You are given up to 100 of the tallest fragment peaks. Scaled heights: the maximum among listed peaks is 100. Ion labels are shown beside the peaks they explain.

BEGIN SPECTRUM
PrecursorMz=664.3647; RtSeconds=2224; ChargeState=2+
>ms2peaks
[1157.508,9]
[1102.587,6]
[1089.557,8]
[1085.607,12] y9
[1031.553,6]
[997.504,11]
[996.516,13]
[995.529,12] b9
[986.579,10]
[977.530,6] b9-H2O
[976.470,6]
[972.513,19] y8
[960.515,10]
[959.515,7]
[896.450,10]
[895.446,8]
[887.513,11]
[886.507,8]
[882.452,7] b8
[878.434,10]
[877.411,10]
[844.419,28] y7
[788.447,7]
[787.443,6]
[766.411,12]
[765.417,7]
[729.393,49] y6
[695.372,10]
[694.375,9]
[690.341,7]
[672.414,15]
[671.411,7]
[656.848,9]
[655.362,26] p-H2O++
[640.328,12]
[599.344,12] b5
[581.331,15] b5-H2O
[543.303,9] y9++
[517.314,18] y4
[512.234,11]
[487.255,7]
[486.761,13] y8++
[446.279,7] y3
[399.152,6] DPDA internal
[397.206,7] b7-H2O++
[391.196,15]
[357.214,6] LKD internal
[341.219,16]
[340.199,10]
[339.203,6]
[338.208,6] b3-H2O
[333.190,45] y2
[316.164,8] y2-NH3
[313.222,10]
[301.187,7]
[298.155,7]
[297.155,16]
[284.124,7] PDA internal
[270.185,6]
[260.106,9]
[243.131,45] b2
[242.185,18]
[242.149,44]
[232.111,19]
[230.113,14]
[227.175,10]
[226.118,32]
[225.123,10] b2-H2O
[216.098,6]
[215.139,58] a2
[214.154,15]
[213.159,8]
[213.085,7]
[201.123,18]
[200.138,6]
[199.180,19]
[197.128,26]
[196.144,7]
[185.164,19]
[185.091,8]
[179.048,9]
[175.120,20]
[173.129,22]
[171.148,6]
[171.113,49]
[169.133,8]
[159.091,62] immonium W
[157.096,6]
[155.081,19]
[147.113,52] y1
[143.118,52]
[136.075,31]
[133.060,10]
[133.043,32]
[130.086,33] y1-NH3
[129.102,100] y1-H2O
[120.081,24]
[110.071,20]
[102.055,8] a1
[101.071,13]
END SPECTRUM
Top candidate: ELLKDPDALWK 99%
Modifications: none
Calculated monoisotopic mass: 1326.7184 Da
Share of listed intensity explained: 42%
Bond coverage: 8 of 10
Measured neutral mass: 1326.715 Da
Stretches of unproven order: E1-L2, P6-D7

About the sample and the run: Species of origin: Arabidopsis thaliana. Protease for the digest: trypsin. Setup: LTQ, HCD.